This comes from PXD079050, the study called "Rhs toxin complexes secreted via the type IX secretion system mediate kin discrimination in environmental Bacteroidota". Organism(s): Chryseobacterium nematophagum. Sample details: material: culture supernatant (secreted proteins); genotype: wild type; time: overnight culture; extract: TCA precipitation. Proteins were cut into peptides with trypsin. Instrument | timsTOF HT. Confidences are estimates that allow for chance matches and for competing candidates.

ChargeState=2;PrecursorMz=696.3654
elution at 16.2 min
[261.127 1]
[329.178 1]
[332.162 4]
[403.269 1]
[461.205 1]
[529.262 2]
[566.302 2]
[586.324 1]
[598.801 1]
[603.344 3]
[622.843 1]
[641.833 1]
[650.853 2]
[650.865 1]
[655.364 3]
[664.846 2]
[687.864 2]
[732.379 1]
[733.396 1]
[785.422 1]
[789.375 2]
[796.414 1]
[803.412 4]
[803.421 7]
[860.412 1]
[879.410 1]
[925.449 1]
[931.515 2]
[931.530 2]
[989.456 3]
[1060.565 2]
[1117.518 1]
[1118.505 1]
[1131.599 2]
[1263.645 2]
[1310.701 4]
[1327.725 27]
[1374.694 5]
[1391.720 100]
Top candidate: M(+15.99)LAEKAEAEQKK
Est. probability: 99%
PTMs: oxidation on M1; Matched intensity: 68%; Bond coverage: 10 of 11; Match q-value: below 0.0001; Protein match: peptidylprolyl isomerase (D1632_09790, A0A3M7LFE4); Organism: Chryseobacterium nematophagum; Stretches of unproven order: none
Matched peaks: 261.127 -> b2; 332.162 -> b3; 403.269 -> y3; 461.205 -> b4; 566.302 -> y10²⁺; 586.324 -> y5-NH3; 603.344 -> y5; 622.843 -> y11²⁺; 732.379 -> y6; 785.422 -> y7-H2O; 789.375 -> b7; 796.414 -> b8-CH4SO; 803.421 -> y7; 860.412 -> b8; 931.515 -> y8; 989.456 -> b9; 1060.565 -> y9; 1117.518 -> b10; 1131.599 -> y10; 1391.720 -> precursor